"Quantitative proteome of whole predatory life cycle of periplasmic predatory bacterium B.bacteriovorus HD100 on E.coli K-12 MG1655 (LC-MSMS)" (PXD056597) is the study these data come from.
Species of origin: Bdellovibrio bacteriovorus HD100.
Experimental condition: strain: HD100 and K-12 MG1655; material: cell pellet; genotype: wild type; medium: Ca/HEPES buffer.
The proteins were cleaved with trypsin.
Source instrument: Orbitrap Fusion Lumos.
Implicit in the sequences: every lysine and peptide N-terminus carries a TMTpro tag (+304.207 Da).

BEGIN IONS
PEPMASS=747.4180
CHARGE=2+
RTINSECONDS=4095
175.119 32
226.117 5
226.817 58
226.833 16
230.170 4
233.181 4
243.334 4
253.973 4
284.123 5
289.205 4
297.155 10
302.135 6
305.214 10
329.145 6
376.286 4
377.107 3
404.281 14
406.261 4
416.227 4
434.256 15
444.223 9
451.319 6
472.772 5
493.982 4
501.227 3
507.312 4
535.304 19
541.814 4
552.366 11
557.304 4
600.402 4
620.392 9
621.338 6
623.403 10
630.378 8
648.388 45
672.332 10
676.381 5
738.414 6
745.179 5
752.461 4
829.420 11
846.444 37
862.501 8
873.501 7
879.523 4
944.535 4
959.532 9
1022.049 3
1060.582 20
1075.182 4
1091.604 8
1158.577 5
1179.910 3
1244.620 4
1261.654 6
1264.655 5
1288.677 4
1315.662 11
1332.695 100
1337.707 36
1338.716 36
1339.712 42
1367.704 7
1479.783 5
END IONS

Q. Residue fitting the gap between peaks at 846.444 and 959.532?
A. They sit 113.088 apart, and that matches leucine or isoleucine (L/I) (residue mass 113.084).

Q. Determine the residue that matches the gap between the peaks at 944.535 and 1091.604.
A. The difference is 147.069, which corresponds to phenylalanine (F), residue mass 147.068.

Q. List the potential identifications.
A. ETIPQAFIDR
ID confidence: firm

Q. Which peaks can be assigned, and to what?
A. [(648.388, "b3"), (846.444, "y7"), (175.119, "y1"), (1060.582, "y9"), (535.304, "b2"), (434.256, "b1"), (829.420, "y7-17"), (672.332, "int. PQAFID"), (297.155, "int. PQA"), (305.214, "tag ion"), (444.223, "int. PQAF"), (620.392, "a3"), (959.532, "y8"), (630.378, "b3-18"), (1091.604, "b7"), (873.501, "b5"), (621.338, "y5"), (738.414, "p-18(2+)"), (557.304, "int. PQAFI"), (944.535, "b6"), (507.312, "a2"), (406.261, "a1")]

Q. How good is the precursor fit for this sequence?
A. Taking 747.4178 as the calculated m/z, the error equals +0.3 ppm.

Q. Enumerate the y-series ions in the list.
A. y1, y5, y7, y8 and y9.

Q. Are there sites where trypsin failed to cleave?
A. No missed sites.